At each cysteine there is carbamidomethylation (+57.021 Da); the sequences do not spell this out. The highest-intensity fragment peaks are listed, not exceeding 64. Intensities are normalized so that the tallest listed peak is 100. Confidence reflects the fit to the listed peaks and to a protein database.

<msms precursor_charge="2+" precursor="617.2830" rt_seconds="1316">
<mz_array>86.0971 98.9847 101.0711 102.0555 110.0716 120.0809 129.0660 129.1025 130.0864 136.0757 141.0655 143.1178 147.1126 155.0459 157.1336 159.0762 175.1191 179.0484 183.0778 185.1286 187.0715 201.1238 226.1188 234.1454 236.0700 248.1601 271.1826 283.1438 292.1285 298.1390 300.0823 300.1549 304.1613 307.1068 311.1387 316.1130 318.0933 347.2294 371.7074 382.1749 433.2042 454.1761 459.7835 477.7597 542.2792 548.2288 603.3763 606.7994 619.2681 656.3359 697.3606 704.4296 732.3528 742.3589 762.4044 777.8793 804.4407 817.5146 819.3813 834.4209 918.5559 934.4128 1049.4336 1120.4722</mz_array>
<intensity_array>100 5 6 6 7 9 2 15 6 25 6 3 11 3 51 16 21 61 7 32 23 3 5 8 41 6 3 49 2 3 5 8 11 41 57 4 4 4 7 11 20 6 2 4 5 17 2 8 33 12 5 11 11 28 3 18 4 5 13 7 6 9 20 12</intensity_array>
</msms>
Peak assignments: 175.1191 y1+ +R; 304.1613 y2+ +E; 433.2042 y3+ +E; 548.2288 y4+ +D; 619.2681 y5+ +A; 732.3528 y6+ +L; 819.3813 y7+ +S; 934.4128 y8+ +D; 1049.4336 y9+ +D; 1120.4722 y10+ +A; 185.1286 b2+ +LA; 300.1549 b3+ +D; 157.1336 a2+; 300.0823 int. DDS-H2O; 318.0933 int. DDS; 86.0971 L/I immonium; 102.0555 E immonium
Shortlist: {"LADDSLADEER": "99%"}
Molecular formula: C49H80N14O23
Precursor error: -0.5 ppm
Share of listed intensity explained: 39%
Bond coverage: 10 of 10
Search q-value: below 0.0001
Protein match: Uncharacterized protein (MXAN_0572, Q1DET2)
Protein positions: 190-200
Species: Myxococcus xanthus
Observed mass: 1232.551 Da
Residues whose order the peaks leave open: none
Probable second peptide in the scan: GEETLTQKLSK/2 at m/z 617.34, with 147.1126 y1+; 187.0715 b2+; 234.1454 y2+; 316.1130 b3+; 347.2294 y3+; 704.4296 y6+; 817.5146 y7+; 918.5559 y8+

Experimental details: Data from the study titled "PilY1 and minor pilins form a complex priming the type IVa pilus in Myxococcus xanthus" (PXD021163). The sample under study is from Myxococcus xanthus DK 1622. Conditions of this sample: strain: DK1622 derivative. The peptides result from digestion with trypsin. Spectra from Q Exactive.